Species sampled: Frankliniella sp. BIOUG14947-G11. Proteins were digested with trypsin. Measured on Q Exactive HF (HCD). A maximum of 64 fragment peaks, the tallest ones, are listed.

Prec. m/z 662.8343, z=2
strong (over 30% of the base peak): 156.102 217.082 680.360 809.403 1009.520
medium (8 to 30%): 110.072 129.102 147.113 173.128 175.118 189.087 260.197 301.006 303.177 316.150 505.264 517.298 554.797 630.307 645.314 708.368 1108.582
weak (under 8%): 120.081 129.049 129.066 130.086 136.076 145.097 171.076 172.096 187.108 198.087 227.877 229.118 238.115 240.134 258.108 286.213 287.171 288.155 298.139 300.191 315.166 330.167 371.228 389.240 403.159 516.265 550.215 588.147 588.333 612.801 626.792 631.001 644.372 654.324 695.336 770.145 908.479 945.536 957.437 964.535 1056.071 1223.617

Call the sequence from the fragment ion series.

Taking the precursor at m/z 662.8343 with its charge of 2+, we get a neutral mass of 1323.654 Da.

We read the y series from the C-terminus, starting from water plus a proton (19.018):
y1 147.113: +128.095 = K
y2 260.197: +113.084 = L/I
y3 389.240: +129.043 = E
y4 517.298: +128.058 = Q
y5 680.360: +163.062 = Y
y6 809.403: +129.043 = E
y(n) 1009.520: +200.117 = possibly L/I + S, or T + V
y(n) 1108.582: +99.062 = V
y(n) 1223.617: +115.035 = D
End of the y ladder to MH+: 101.04 = T

The b-ion series, read from the N-terminus, with a start of 1.007 (one proton):
b2 217.082: +216.075 = possibly C + L/I, or D + T, or E + S
b3 316.150: +99.068 = V
b(n) 516.265: +200.115 = possibly L/I + S, or T + V
b(n) 645.314: +129.049 = E

Together the steps give TDV[gap 200.115]EYQELK, with each open stretch written as its mass. Read L as L or I.

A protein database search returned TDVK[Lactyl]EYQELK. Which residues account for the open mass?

200.115 Da is K[Lactyl], whose residues add up to 200.116.
The whole peptide comes to 1323.656 Da, against 1323.654 measured.

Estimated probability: 0.90
Assigned peaks: 129.102 -> y1-H2O, 130.086 -> y1-NH3, 136.076 -> imm. Y, 147.113 -> y1, 189.087 -> a2, 217.082 -> b2, 258.108 -> internal QE, 260.197 -> y2, 288.155 -> a3, 298.139 -> b3-H2O, 300.191 -> internal VK[Lactyl], 316.150 -> b3, 330.167 -> internal K[Lactyl]E, 371.228 -> y3-H2O, 389.240 -> y3, 505.264 -> y7++, 516.265 -> b4, 517.298 -> y4, 550.215 -> internal EYQE, 554.797 -> y8++, 645.314 -> b5, 654.324 -> parent-NH3++, 680.360 -> y5, 809.403 -> y6, 1009.520 -> y7, 1108.582 -> y8, 1223.617 -> y9